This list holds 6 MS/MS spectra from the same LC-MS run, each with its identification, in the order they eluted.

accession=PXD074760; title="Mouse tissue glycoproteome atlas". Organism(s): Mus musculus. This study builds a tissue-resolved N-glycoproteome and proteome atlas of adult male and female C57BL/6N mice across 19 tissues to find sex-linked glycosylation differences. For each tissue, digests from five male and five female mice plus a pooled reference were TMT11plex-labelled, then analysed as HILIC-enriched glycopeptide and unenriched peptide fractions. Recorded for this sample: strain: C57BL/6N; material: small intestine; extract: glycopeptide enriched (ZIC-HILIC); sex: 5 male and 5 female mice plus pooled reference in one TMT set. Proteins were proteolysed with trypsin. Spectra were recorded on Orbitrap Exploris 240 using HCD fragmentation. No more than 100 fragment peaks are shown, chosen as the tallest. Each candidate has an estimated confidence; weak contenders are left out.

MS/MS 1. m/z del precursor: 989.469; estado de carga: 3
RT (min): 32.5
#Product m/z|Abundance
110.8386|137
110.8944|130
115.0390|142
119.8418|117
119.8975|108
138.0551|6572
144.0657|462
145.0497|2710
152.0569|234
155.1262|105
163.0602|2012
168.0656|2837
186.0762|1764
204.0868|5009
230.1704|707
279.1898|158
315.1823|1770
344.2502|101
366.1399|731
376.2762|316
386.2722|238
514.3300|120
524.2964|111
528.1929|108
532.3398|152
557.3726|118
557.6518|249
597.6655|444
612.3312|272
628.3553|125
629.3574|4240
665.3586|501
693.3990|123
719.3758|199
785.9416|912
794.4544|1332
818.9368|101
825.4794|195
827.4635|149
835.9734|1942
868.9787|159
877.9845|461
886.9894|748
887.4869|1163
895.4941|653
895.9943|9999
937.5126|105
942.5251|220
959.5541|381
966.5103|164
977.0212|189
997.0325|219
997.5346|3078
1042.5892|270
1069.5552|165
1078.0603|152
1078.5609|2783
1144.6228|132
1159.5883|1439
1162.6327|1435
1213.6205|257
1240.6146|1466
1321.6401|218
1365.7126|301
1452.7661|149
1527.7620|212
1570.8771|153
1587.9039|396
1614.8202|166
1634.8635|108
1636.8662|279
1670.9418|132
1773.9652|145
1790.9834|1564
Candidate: [TMT6plex]-RQDPVSWN[Glycan:HexNAc2Hex6]K[TMT6plex] [highly likely, 90%]
Chemical formula: C117[13C]8H202N20[15N]2O59
Labelled peaks: 138.0551 HexNAc fragment oxonium, 144.0657 HexNAc fragment oxonium, 168.0656 HexNAc-2H2O oxonium, 186.0762 HexNAc-H2O oxonium, 204.0868 HexNAc oxonium, 230.1704 intact tag, 315.1823 b3^2, 366.1399 HexHexNAc oxonium, 376.2762 y1, 386.2722 b1, 514.3300 b2, 528.1929 Hex2HexNAc oxonium, 597.6655 Y1^3, 612.3312 b3-NH3, 629.3574 b3, 665.3586 Y2^3, 719.3758 Y3^3, 794.4544 Y0^2, 825.4794 b5, 895.9943 Y1^2, 942.5251 y6-NH3, 959.5541 y6, 997.5346 Y2^2, 1078.5609 Y3^2, 1159.5883 Y4^2, 1240.6146 Y5^2, 1587.9039 Y0, 1790.9834 Y1

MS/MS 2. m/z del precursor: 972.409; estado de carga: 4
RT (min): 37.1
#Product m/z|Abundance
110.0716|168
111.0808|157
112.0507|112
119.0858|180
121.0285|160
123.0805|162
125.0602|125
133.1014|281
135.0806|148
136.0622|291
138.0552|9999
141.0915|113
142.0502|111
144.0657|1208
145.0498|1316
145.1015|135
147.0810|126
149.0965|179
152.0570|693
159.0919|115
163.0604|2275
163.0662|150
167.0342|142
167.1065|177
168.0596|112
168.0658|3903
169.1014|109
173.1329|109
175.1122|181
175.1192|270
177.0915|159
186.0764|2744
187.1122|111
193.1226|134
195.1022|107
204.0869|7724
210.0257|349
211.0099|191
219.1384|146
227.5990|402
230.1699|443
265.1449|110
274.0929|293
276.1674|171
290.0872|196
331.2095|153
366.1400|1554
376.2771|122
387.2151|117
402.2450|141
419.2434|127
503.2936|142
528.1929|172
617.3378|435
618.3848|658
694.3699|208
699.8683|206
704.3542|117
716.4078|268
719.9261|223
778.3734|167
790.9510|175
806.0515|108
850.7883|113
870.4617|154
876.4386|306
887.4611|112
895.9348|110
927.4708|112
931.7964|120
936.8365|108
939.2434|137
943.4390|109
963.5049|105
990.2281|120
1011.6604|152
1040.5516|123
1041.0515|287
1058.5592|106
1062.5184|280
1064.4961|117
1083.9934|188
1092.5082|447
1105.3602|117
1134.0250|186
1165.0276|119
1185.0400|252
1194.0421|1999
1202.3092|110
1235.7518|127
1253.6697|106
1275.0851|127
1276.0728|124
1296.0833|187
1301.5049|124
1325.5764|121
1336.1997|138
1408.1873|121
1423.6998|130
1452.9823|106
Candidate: [TMT6plex]-QC[Carbamidomethyl]NGTATC[Carbamidomethyl]WC[Carbamidomethyl]VNTAGVR carrying about 1703 Da of N-glycan of unsettled composition [highly likely, 90%]
Labelled peaks: 138.0552 HexNAc fragment oxonium, 144.0657 HexNAc fragment oxonium, 159.0919 W immonium, 168.0658 HexNAc-2H2O oxonium, 175.1192 y1, 186.0764 HexNAc-H2O oxonium, 204.0869 HexNAc oxonium, 230.1699 intact tag, 331.2095 y3, 366.1400 HexHexNAc oxonium, 402.2450 y4, 503.2936 y5, 528.1929 Hex2HexNAc oxonium, 617.3378 y6, 716.4078 y7, 876.4386 y8, 1062.5184 y9, 1092.5082 Y0^2, 1194.0421 Y1^2

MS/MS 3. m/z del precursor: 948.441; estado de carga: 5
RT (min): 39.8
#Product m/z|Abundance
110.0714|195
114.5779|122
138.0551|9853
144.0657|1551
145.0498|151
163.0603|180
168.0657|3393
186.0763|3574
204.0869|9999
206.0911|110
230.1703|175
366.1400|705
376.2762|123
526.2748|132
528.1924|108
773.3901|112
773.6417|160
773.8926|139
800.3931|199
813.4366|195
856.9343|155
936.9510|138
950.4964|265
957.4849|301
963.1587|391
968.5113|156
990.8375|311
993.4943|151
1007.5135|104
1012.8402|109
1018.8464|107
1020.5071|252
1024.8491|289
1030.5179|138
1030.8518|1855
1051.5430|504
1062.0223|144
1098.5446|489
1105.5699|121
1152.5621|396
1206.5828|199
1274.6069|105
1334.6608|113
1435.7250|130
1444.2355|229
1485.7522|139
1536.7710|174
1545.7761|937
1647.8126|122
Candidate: [TMT6plex]-FTFTSHTPGEHQIC[Carbamidomethyl]LHSNSTK[TMT6plex] plus an N-glycan near 1851 Da; its composition is open [highly likely, 90%]
Labelled peaks: 110.0714 H immonium, 138.0551 HexNAc fragment oxonium, 144.0657 HexNAc fragment oxonium, 168.0657 HexNAc-2H2O oxonium, 186.0763 HexNAc-H2O oxonium, 204.0869 HexNAc oxonium, 230.1703 intact tag, 366.1400 HexHexNAc oxonium, 376.2762 y1, 526.2748 b7^2, 528.1924 Hex2HexNAc oxonium, 773.3901 Y1^4, 773.6417 Y1^4 13C, 773.8926 Y1^4 13C2, 800.3931 b12^2, 813.4366 b5, 856.9343 b13^2, 936.9510 b14^2, 950.4964 b6, 963.1587 Y0^3, 993.4943 b15^2, 1030.8518 Y1^3, 1051.5430 b7, 1062.0223 b16^2, 1098.5446 Y2^3, 1152.5621 Y3^3, 1206.5828 Y4^3, 1334.6608 b10, 1444.2355 Y0^2, 1536.7710 y11-NH3, 1545.7761 Y1^2

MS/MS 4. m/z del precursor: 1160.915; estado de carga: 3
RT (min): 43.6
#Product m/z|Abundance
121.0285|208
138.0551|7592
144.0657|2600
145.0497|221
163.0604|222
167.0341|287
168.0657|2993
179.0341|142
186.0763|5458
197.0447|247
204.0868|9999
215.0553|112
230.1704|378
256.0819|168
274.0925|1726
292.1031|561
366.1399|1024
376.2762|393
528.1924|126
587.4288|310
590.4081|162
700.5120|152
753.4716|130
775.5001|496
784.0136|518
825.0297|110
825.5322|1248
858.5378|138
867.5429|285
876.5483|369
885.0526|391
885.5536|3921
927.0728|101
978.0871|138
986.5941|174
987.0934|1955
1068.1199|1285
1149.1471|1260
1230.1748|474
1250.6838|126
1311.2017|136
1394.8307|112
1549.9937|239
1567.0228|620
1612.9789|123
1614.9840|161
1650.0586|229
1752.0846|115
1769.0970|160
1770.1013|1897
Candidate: [TMT6plex]-K[TMT6plex]LNYTLK[TMT6plex] carrying about 1914 Da of N-glycan of unsettled composition [highly likely, 90%]
Labelled peaks: 138.0551 HexNAc fragment oxonium, 144.0657 HexNAc fragment oxonium, 168.0657 HexNAc-2H2O oxonium, 186.0763 HexNAc-H2O oxonium, 204.0868 HexNAc oxonium, 230.1704 intact tag, 274.0925 NeuAc-H2O oxonium, 292.1031 NeuAc oxonium, 366.1399 HexHexNAc oxonium, 376.2762 y1, 528.1924 Hex2HexNAc oxonium, 587.4288 b1, 590.4081 y3, 700.5120 b2, 753.4716 y4, 784.0136 Y0^2, 885.5536 Y1^2, 987.0934 Y2^2, 1068.1199 Y3^2, 1149.1471 Y4^2, 1230.1748 Y5^2, 1567.0228 Y0, 1770.1013 Y1

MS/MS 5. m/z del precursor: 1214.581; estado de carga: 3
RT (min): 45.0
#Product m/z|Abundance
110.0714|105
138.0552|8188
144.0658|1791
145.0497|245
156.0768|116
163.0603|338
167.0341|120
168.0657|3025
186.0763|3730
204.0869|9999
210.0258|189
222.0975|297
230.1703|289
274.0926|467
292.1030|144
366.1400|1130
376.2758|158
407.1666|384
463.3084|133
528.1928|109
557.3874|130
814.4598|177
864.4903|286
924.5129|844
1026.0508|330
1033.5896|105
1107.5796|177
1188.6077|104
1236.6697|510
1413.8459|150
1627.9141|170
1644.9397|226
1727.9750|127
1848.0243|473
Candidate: [TMT6plex]-TLLGYYNQSK[TMT6plex], glycosylated (about 1997 Da of glycan, composition uncertain) [highly likely, 90%]
Labelled peaks: 138.0552 HexNAc fragment oxonium, 144.0658 HexNAc fragment oxonium, 168.0657 HexNAc-2H2O oxonium, 186.0763 HexNAc-H2O oxonium, 204.0869 HexNAc oxonium, 230.1703 intact tag, 366.1400 HexHexNAc oxonium, 376.2758 y1, 463.3084 y2, 528.1928 Hex2HexNAc oxonium, 557.3874 b3, 924.5129 Y1^2, 1026.0508 Y2^2, 1644.9397 Y0, 1848.0243 Y1

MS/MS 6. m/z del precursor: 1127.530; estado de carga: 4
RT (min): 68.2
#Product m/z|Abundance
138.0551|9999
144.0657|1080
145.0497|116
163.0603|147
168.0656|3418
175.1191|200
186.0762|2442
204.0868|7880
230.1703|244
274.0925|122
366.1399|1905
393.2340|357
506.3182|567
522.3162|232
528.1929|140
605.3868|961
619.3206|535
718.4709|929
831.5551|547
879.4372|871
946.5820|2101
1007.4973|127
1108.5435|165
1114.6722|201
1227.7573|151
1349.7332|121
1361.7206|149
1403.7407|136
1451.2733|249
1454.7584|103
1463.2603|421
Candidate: [TMT6plex]-YIVILDPAISGNETQPYPAFER, glycosylated (about 1785 Da of glycan, composition uncertain) [highly likely, 90%]
Labelled peaks: 138.0551 HexNAc fragment oxonium, 144.0657 HexNAc fragment oxonium, 168.0656 HexNAc-2H2O oxonium, 175.1191 y1, 186.0762 HexNAc-H2O oxonium, 204.0868 HexNAc oxonium, 230.1703 intact tag, 366.1399 HexHexNAc oxonium, 393.2340 b1, 506.3182 b2, 528.1929 Hex2HexNAc oxonium, 605.3868 b3, 619.3206 y5, 718.4709 b4, 831.5551 b5, 879.4372 y7, 946.5820 b6, 1007.4973 y8, 1108.5435 y9, 1114.6722 b8, 1227.7573 b9, 1361.7206 Y0^2, 1463.2603 Y1^2